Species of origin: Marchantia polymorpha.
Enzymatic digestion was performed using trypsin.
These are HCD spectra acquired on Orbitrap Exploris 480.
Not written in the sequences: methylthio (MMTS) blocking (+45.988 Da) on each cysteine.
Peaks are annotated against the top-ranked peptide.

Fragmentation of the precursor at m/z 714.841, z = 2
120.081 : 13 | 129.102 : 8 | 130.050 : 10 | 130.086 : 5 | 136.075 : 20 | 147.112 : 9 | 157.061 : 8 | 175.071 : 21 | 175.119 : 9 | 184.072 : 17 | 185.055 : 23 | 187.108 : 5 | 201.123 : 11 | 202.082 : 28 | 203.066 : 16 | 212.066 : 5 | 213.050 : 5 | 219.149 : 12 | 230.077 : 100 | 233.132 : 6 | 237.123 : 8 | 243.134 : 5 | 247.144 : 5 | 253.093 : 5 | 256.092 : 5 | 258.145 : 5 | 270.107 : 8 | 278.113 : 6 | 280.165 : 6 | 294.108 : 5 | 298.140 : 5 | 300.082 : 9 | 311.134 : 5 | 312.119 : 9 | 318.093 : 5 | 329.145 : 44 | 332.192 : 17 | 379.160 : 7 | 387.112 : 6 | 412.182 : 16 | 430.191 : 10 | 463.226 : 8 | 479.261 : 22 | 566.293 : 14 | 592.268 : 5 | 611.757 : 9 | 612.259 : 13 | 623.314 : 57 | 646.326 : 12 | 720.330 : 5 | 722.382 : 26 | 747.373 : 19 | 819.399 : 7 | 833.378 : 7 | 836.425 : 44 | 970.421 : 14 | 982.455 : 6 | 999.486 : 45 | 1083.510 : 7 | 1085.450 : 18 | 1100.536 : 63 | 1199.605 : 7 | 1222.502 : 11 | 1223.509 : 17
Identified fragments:
m/z 147.112: y_1
m/z 332.192: y_3
m/z 479.261: y_4
m/z 566.293: y_5
m/z 623.314: y_6
m/z 722.382: y_7
m/z 836.425: y_8
m/z 999.486: y_9
m/z 1100.536: y_10
m/z 1199.605: y_11
m/z 230.077: b_2
m/z 329.145: b_3
m/z 430.191: b_4
m/z 129.102: y_1-H2O
m/z 130.086: y_1-NH3
m/z 258.145: y_2-NH3
m/z 819.399: y_8-NH3
m/z 982.455: y_9-NH3
m/z 1083.510: y_10-NH3
m/z 212.066: b_2-H2O
m/z 213.050: b_2-NH3
m/z 311.134: b_3-H2O
m/z 312.119: b_3-NH3
m/z 412.182: b_4-H2O
m/z 202.082: a_2
m/z 201.123: internal VT
m/z 278.113: internal YN
m/z 379.160: internal TYN
m/z 120.081: imm. F
m/z 136.075: imm. Y
Best candidate: NDVTYNVGSFGQK, secure
Modified residues: none
Formula: C62H93N17O22
Calculated mass: 1427.6681 Da
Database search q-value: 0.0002
Neutral mass: 1427.667 Da
Termini: one end was not made by the enzyme
Order not fixed by the main ion series: N1-D2, G11-Q12